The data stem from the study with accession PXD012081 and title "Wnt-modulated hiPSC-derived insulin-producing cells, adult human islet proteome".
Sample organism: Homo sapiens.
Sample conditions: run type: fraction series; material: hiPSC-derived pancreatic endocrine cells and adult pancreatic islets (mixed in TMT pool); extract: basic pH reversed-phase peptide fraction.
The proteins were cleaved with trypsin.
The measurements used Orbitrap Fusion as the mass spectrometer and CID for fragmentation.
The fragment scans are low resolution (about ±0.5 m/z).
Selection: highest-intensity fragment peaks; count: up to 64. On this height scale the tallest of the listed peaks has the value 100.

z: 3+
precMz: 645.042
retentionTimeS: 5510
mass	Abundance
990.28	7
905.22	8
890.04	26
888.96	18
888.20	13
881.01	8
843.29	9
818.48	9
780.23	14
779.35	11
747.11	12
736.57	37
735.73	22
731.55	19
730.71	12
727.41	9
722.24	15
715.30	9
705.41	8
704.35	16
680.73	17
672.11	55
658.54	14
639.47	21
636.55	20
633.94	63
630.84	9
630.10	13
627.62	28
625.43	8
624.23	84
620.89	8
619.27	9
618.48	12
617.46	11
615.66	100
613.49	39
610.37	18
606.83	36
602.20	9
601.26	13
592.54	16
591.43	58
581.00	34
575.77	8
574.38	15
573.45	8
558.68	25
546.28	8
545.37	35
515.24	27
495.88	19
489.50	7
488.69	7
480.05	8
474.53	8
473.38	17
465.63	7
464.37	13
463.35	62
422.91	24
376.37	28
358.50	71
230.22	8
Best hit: (tmt)-TRIDEIASNLQSK(tmt) (confidence 0.99)
Modifications: a TMT 6/10/11-plex tag on the N-terminus and a TMT 6/10/11-plex tag on K13; Formula: C77[13C]8H147N21[15N]2O27; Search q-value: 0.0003; From protein: Zinc finger protein 462 (ZNF462, Q96JM2); Protein's organism: Homo sapiens; Precursor neutral mass: 1932.104 Da
Fragment assignments: 358.50 (b4++), 376.37 (y1+), 422.91 (b5++), 463.35 (y2+), 464.37 (y2+ M+1), 488.69 (y7++), 515.24 (b7++), 545.37 (y8++), 558.68 (b8++), 573.45 (y3-H2O+), 574.38 (y3-NH3+), 591.43 (y3+), 592.54 (y3+ M+1), 615.66 (b9++), 639.47 (p-H2O+++), 672.11 (b10++), 704.35 (y4+), 705.41 (y4+ M+1), 779.35 (b12++), 818.48 (y5+)